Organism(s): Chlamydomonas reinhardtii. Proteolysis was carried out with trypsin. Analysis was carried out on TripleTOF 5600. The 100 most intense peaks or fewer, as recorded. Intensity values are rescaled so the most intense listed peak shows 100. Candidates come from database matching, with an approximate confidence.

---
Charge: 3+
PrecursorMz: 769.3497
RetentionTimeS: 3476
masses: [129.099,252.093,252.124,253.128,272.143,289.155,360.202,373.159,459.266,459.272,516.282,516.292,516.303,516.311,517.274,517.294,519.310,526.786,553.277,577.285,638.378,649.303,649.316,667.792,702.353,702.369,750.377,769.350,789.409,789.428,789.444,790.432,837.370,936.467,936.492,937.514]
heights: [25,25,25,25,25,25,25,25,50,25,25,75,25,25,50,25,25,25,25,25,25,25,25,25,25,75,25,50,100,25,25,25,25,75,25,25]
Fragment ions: 360.20 is y3 | 459.27 is y4 | 516.29 is y5 | 702.37 is y6 | 789.41 is y7 | 936.47 is y8 | 519.31 is b5-H3PO4
Leading candidate: LT[Phospho]GKHETSSM[Oxidation]SDFSWGVANR, very low, 25% / LTGKHETSS[Phospho]M[Oxidation]SDFSWGVANR, very low, 20% / LTGKHETS[Phospho]SM[Oxidation]SDFSWGVANR, very low, 20% / LTGKHETSSM[Oxidation]S[Phospho]DFSWGVANR, very low, 15%
Neutral mass: 2305.027 Da